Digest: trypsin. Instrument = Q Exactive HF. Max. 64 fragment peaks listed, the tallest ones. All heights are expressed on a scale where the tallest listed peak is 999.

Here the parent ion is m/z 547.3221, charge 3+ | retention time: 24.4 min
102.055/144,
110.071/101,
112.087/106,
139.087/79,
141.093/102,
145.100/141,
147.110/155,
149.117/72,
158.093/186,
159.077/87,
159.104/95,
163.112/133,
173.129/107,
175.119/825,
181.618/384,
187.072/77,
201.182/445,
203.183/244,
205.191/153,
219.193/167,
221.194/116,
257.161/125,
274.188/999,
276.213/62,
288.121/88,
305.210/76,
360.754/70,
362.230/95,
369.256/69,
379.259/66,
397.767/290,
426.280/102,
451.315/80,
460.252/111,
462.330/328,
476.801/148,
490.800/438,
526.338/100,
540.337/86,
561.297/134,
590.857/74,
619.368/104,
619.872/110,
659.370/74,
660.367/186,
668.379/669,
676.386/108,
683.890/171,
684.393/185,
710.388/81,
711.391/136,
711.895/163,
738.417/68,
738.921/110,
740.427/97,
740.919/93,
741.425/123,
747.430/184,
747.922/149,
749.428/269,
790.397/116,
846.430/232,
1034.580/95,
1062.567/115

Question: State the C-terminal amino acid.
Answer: Arginine (R).

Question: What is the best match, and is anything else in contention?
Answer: {"(itraq8)-K(itraq8)GE(cam)VTGEVR": "90%"}

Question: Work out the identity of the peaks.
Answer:
102.055 imm. E
112.087 imm. R-NH3
158.093 y1-NH3
175.119 y1
257.161 y2-NH3
274.188 y2
288.121 TGE internal
305.210 intact tag
369.256 b1++
397.767 b2++
460.252 y4
490.800 b3++
540.337 b4++
561.297 y5
590.857 b5++
619.368 b6++
619.872 b6++ 13C
660.367 y6
683.890 b7++
684.393 b7++ 13C
846.430 y7